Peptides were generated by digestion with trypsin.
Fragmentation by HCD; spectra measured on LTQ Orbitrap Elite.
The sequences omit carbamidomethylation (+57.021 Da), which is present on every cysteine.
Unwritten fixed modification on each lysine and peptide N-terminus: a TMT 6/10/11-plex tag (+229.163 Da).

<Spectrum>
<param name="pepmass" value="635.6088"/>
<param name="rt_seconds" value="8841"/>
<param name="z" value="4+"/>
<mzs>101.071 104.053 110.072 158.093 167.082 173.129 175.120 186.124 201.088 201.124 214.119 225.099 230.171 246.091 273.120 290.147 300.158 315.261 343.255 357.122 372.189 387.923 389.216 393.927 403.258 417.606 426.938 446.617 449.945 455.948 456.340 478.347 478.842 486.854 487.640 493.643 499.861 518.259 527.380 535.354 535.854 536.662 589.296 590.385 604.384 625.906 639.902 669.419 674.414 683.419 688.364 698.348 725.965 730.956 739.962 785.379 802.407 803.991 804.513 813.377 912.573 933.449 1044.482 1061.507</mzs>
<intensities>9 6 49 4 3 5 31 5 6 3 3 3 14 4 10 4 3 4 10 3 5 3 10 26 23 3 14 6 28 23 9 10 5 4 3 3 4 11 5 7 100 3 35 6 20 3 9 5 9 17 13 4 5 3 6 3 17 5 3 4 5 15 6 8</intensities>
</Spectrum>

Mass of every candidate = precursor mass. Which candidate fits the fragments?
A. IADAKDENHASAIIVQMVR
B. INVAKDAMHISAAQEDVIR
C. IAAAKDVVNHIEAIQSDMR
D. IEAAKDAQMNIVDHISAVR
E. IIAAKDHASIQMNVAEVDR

IIAAKDHASIQMNVAEVDR, option E. b and y ions matched to peaks: 2 for A, 2 for B, 2 for C, 2 for D and 22 for E.

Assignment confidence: 99%
Peak assignments:
b6^2+	535.854
immonium H	110.072
y5	589.296
y1	175.120
b7^3+	403.258
b9^3+	455.948
b7^2+	604.384
y7	802.407
b9^2+	683.419
y8	933.449
whole tag	230.171
b8^3+	426.938
y6	688.364
y4	518.259
y3	389.216
b1	343.255
y2-17	273.120
b8^2+	639.902
b9-18^2+	674.414
immonium Q	101.071
b2	456.340
y9	1061.507
y9-17	1044.482
internal AE	201.088
immonium M	104.053
b10^2+	739.962
b3	527.380
internal NV-28	186.124
b11^2+	803.991
y3-17	372.189
internal SI-28	173.129
a1	315.261
internal MN	246.091
y2	290.147
y1-17	158.093
y7-17	785.379
internal NV	214.119
internal SI	201.124
b10^3+	493.643
internal VAE	300.158
b10-18^2+	730.956